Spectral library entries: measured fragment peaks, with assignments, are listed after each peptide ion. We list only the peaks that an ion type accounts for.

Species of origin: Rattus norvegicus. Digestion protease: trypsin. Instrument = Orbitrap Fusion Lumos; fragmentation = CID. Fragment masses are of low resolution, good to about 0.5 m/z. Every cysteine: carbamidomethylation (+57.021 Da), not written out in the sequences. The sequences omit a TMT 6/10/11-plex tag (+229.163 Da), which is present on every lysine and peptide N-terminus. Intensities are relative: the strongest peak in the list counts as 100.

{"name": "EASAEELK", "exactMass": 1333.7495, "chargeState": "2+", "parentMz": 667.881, "productMz": [359.2,376.3,430.1,489.3,588.3,618.3,846.4], "y": [22,30,100,36,19,24,22], "annotation": ["b1+","y1+","b2+","y2+ or a3+","b4+","y3+","b6+"]}
Match confidence: 0.99

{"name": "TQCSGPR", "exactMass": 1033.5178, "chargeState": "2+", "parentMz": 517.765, "productMz": [175.0,255.1,312.2,331.2,416.2,459.3,508.9,576.2,591.3,619.2,678.2,704.3,706.3,745.3,763.3,860.4], "y": [4,12,9,7,6,9,100,8,4,13,7,19,23,9,48,7], "annotation": ["y1+","y2-NH3+","y3-NH3+","b1+","y4+","b2+","parent-H2O++","y5+","a3+","b3+","a4+","y6+","b4+","b5-H2O+","b5+","b6+"]}
Match confidence: 0.99

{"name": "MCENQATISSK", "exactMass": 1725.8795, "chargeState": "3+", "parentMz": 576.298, "productMz": [376.2,446.8,463.3,464.2,482.1,523.8,532.6,550.3,551.3,570.3,580.4,589.3,623.9,632.7,650.2,663.3,667.4,676.4,764.4,963.4,1046.4,1064.5], "y": [52,31,50,5,19,56,39,100,15,63,32,18,22,61,6,15,51,10,13,7,22,5], "annotation": ["y1+","b5++","y2+","y2+ M+1","b6++ or y7++","b7-H2O++","b7++","y3+","y3+ M+1","parent-H2O+++","b8-H2O++","b8++","b9-H2O++","b9++","b3+","y4+","b10-H2O++","b10++","b4+ or y5+","b6+","b7-H2O+","b7+"]}
Match confidence: 0.99

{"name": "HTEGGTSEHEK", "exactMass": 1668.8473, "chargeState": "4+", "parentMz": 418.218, "productMz": [299.1,321.8,367.2,368.2,376.3,377.3,389.3,407.2,413.7,432.3,505.5,506.3,508.9,514.9,537.4,601.9], "y": [16,17,21,6,20,7,19,11,32,17,40,8,7,6,100,10], "annotation": ["b3++","y3++","b1+","b1+ M+1","y1+","y1+ M+1","b9+++","b6++","parent-H2O++++","b10+++","y2+","y2+ M+1","y7++","b8++","y8++","y9++"]}
Match confidence: 0.99